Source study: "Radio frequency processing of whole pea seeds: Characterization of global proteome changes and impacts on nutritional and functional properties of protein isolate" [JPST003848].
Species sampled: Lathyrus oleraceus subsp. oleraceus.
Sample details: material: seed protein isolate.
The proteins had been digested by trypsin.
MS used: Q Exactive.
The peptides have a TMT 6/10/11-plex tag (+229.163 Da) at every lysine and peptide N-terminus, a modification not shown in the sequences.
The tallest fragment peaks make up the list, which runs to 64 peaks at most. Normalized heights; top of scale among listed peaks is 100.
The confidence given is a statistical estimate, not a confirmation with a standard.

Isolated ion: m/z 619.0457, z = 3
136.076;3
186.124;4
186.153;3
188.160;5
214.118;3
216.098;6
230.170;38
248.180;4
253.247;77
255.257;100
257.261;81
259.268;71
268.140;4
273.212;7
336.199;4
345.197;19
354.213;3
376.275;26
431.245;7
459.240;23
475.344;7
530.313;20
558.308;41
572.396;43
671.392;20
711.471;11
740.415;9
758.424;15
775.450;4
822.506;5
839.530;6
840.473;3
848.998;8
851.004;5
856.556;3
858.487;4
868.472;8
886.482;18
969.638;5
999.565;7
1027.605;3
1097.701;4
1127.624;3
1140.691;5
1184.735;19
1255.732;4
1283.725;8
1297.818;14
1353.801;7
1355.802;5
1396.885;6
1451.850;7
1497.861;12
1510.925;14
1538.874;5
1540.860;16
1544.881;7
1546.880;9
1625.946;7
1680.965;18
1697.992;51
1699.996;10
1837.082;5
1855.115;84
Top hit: DNVISQIQRPVK
Certainty: 99%
Chemical formula: C76[13C]8H145N21[15N]2O23
Theoretical neutral mass: 1854.1093 Da
Precursor mass error: +3.2 ppm
Share of listed intensity explained: 45%
Bonds covered: 11 of 11
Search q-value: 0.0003
Observed mass: 1854.115 Da
Order not fixed by the main ion series: none
Fragment ions:
230.170 intact tag
345.197 b(1)
376.275 y(1)
431.245 a(2)
459.240 b(2)
475.344 y(2)
530.313 a(3)
558.308 b(3)
572.396 y(3)
671.392 b(4)
711.471 y(4)-NH3
758.424 b(5)
839.530 y(5)-NH3
856.556 y(5)
858.487 a(6)
868.472 b(6)-H2O
886.482 b(6)
969.638 y(6)
999.565 b(7)
1097.701 y(7)
1127.624 b(8)
1184.735 y(8)
1255.732 a(9)
1283.725 b(9)
1297.818 y(9)
1396.885 y(10)
1510.925 y(11)
1855.115 p